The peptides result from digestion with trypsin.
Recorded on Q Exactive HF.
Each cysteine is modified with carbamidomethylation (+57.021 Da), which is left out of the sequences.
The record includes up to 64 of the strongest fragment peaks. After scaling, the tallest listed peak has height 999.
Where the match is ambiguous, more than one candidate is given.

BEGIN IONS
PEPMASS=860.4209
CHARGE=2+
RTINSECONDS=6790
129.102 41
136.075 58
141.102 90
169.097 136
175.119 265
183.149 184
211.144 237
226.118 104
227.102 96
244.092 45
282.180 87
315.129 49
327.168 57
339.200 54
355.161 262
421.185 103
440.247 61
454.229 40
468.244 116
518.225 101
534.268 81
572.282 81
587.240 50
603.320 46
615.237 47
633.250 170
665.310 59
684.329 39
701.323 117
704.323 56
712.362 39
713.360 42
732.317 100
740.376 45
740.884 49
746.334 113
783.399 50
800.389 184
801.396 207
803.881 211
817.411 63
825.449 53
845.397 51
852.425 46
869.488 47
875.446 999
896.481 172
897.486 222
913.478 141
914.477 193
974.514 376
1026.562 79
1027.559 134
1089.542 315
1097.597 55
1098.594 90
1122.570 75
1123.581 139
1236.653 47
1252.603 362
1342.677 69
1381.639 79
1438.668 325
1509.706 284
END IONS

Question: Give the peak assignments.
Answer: 136.075 = Imm-Y; 141.102 = internal PA-CO; 169.097 = internal PA; 175.119 = y1; 183.149 = a2; 211.144 = b2; 226.118 = internal PAG; 282.180 = b3; 339.200 = b4; 355.161 = internal PAGE; 421.185 = y3; 440.247 = a5; 468.244 = b5; 518.225 = internal PAGEY; 534.268 = y4; 633.250 = internal PAGEYD; 665.310 = y5; 746.334 = b7; 803.881 = y14²⁺; 817.411 = a8; 845.397 = b8; 875.446 = y7; 974.514 = y8; 1089.542 = y9; 1252.603 = y10; 1381.639 = y11; 1438.668 = y12; 1509.706 = y13

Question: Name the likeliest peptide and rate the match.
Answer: {"LPAGEYDVPLMIMDR": "highly likely, 90%"}
Probably co-isolated: LPERSELAPEINEALIVEFYSR, charge 3, m/z 859.12; its peaks: 572.282 = y4; 701.323 = y5; 712.362 = b6; 800.389 = y6; 825.449 = b7; 896.481 = b8; 913.478 = y7; 1026.562 = y8; 1097.597 = y9; 1122.570 = b10